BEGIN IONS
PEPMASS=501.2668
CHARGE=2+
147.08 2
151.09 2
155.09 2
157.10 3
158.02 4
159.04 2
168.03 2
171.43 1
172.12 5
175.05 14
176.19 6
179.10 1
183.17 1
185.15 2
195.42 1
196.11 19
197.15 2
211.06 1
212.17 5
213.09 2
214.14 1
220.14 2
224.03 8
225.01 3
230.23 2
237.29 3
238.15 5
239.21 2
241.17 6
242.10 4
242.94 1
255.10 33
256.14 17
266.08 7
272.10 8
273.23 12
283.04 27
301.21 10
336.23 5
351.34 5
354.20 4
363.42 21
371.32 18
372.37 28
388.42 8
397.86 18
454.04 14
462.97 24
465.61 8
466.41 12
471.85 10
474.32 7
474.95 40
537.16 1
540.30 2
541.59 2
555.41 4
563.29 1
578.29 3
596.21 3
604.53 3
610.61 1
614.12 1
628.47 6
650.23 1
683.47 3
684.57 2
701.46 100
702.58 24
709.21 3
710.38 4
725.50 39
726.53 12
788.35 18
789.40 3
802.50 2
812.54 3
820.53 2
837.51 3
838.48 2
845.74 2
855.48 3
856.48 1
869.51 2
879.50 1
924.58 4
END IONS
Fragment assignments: {"701.46": "y6+", "283.04": "b3-H2O+", "702.58": "y6+ 13C", "196.11": "b2-H2O+", "788.35": "y7+", "371.32": "y3-NH3+", "273.23": "a3+", "301.21": "b3+", "388.42": "y3+", "351.34": "y6++", "710.38": "b7-NH3+", "789.40": "y7+ 13C", "709.21": "b7-H2O+", "855.48": "b8+", "604.53": "y5+", "596.21": "b6-H2O+", "157.10": "b1+", "837.51": "b8-H2O+", "683.47": "y6-H2O+", "147.08": "y1+", "856.48": "b8+ 13C"}
Possible peptides:
1. [Acetyl]-NGSPSEIKK (85%)
Elemental formula: C42H72N12O16
Theoretical neutral mass: 1000.5189 Da
Intensity explained: 38%
Cleavages seen: 6 of 8
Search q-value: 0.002
Source protein: Repressor Rok (rok, O34857)
Residues: 43-51
Taxon: Bacillus subtilis
Measured neutral mass: 1000.519 Da

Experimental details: This sample is of Bacillus subtilis subsp. subtilis str. 168 origin. Experimental condition: strain: 168; material: cells; medium: LB; extract: anti-FLAG affinity pull-down, in-gel tryptic digest. Enzyme used for proteolysis: trypsin. These spectra were measured on Q Exactive Plus. MS2 resolution: low (0.5 m/z tolerance).